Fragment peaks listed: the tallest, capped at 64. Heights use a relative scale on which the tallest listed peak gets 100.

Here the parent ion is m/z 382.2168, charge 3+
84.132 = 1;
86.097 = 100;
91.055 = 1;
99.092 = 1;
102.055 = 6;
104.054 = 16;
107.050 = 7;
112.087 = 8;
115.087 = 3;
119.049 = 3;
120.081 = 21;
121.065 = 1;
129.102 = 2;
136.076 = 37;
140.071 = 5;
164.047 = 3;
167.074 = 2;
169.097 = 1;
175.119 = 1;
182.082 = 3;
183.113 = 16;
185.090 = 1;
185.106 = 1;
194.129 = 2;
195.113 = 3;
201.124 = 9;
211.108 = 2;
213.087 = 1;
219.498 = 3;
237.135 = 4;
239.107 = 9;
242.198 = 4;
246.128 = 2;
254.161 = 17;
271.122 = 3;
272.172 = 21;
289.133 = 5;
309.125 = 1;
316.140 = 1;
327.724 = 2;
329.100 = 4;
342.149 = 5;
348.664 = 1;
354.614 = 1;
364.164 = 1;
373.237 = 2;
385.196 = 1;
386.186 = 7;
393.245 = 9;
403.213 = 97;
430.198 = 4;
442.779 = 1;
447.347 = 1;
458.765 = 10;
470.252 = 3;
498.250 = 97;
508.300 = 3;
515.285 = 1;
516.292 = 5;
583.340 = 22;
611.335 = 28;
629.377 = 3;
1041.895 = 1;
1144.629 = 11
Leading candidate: EVMRILPRM [very strong, 99%]
PTMs: none
Molecular formula: C49H89N15O12S2
Precursor error: +2.5 ppm
Matched intensity: 67%
Cleavages seen: 6 of 8
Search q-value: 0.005
Protein: NADH-ubiquinone oxidoreductase 75 kDa subunit, mitochondrial (NDUFS1, P28331)
Position in protein: 269-277
Organism: Homo sapiens
Measured neutral mass: 1143.629 Da
Order not shown by the fragments: P7-M9
Peak assignments:
  86.097 immonium L/I
  102.055 a1
  104.054 immonium M
  112.087 immonium R-17
  201.124 a2
  211.108 b2-18
  254.161 int(PR)
  289.133 y2-17
  342.149 b3-18
  386.186 y3-17
  393.245 y6^2
  403.213 y3
  458.765 y7^2
  498.250 b4-18
  508.300 y8^2
  516.292 y4
  611.335 b5-18
  629.377 y5
  1144.629 precursor

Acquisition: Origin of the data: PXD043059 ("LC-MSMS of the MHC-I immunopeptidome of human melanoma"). Sample from Homo sapiens. Sample details: extract: MHC class I immunoprecipitated peptides. Digestion protocol: none (no protease). The peptides were measured on orbitrap.